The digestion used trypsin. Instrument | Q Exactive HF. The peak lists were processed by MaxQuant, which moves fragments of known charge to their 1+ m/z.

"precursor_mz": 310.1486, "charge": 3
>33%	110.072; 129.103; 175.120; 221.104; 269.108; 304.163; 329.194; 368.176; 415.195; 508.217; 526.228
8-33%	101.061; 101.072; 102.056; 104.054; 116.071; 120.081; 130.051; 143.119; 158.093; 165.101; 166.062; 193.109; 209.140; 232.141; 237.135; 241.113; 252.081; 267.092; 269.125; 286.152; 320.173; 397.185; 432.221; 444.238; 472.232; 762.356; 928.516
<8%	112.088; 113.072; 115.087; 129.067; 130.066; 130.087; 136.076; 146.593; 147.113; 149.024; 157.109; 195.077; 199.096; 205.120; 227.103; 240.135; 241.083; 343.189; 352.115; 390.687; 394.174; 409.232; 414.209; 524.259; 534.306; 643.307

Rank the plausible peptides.
MHVEQER
Confidence: very likely, 95%

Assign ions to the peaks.
  101.072 imm(Q)
  102.056 imm(E)
  104.054 imm(M)
  110.072 imm(H)
  112.088 imm(R-NH3)
  157.109 y1-H2O
  158.093 y1-NH3
  175.120 y1
  209.140 int(HV-CO)
  237.135 int(HV)
  241.113 a2
  269.108 b2
  286.152 y2-H2O
  304.163 y2
  368.176 b3
  390.687 y6-NH3^2
  414.209 y3-H2O
  415.195 y3-NH3
  432.221 y3
  643.307 y5-NH3

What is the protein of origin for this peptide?
Scaffold attachment factor B1 (Safb, D3YXK2), residues 695 to 701.